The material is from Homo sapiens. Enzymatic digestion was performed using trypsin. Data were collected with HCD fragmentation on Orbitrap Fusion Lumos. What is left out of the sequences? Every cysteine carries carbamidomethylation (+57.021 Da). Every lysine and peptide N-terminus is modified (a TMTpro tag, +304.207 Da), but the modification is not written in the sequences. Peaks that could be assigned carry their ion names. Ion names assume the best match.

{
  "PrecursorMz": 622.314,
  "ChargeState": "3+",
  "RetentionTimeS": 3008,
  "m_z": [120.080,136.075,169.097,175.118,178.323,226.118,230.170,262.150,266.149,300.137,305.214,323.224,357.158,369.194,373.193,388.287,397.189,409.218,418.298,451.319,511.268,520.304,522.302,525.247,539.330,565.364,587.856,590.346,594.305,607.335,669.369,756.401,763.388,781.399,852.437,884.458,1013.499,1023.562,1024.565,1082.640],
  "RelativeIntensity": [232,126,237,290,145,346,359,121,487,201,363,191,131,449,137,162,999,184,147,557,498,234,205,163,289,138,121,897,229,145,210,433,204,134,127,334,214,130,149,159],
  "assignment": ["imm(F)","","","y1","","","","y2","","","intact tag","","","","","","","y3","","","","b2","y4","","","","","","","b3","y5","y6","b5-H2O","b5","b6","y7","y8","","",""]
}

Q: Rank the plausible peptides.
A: SQSSSAEQSFLFSR (99%)